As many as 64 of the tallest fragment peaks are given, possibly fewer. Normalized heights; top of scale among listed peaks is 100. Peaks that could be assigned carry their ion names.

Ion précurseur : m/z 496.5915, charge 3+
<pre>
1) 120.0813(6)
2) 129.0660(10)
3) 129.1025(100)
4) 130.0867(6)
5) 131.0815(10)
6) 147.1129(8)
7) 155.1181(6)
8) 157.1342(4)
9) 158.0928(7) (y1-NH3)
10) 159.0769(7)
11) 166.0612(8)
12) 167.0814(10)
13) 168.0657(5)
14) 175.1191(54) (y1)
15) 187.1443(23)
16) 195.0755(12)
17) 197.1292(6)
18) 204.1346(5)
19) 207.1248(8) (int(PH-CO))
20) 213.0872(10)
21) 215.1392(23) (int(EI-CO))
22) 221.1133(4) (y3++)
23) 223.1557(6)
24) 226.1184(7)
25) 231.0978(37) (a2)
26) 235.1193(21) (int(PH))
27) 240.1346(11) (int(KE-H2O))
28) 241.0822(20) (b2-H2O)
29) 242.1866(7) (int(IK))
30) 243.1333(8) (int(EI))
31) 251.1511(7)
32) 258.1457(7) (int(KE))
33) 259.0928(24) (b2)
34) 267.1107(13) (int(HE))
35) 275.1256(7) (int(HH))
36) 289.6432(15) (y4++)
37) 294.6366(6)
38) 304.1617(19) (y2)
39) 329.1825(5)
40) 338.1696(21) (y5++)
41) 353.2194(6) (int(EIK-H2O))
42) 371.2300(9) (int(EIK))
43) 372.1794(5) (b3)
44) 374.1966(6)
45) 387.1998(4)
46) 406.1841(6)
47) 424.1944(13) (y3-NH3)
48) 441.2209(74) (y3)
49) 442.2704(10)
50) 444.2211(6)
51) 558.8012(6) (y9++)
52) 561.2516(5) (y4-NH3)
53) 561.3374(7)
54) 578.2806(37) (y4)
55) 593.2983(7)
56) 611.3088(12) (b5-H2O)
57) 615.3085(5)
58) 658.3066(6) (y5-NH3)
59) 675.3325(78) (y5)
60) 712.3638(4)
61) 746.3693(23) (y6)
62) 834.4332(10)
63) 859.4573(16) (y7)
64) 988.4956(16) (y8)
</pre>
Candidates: {"EEIKELAPHHER": 0.99}
Mass error: -0.1 ppm; Share of listed intensity explained: 65%; Cleavages seen: 10 of 11; Protein: ATP-dependent Clp protease ATP-binding subunit ClpX (clpX, B4EU54); Location: 50-61; Precursor neutral mass: 1486.753 Da; Order not shown by the fragments: none

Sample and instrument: The study's record names Candida albicans and Proteus mirabilis HI4320. Experimental condition: strain: HI4320; medium: KBM cell culture medium; treatment: none (unconditioned medium); time: 5 h. The protease here was trypsin. Measured on Q Exactive HF.